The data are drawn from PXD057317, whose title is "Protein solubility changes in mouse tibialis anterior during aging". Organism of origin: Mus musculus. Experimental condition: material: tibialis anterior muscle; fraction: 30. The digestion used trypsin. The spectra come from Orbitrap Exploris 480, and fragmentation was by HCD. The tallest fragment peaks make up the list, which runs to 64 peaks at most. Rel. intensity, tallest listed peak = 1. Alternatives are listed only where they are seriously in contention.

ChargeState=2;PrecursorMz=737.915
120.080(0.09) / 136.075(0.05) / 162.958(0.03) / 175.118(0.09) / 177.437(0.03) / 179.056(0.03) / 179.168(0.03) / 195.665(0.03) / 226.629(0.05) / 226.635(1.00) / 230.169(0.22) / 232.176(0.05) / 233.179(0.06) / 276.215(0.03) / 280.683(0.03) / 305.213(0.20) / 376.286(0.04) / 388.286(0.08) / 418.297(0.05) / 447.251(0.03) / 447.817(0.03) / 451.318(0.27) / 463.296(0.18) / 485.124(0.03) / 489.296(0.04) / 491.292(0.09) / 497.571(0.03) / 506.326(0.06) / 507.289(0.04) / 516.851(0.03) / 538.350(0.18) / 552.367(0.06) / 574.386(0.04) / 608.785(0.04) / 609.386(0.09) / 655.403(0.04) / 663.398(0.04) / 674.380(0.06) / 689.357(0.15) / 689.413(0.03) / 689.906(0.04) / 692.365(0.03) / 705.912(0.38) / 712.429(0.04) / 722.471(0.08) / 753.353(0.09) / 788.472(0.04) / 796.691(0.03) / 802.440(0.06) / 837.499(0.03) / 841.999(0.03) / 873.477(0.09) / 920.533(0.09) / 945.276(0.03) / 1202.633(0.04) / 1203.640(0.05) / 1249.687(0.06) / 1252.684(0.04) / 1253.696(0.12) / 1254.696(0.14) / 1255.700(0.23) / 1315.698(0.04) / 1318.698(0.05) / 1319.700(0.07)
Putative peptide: [TMTpro]-WM[Oxidation]DLASK[TMTpro] - 0.99
Chemical formula: C54[13C]14H109N11[15N]4O18S
Explained intensity: 35%
From protein: Myosin-binding protein C, slow-type (Mybpc1, A0A571BEN1)
Protein's organism: Mus musculus
Residues the ladder does not order: none
Annotation: {"y1": 451.318, "y2": 538.350, "y3": 609.386, "y4": 722.471, "y5": 837.499, "b1": 491.292, "b3": 753.353, "y6-CH4SO": 920.533, "b3-CH4SO": 689.357, "b4-CH4SO": 802.440, "b5-CH4SO": 873.477, "a1": 463.296, "p-CH4SO^2": 705.912, "intact tag": 305.213}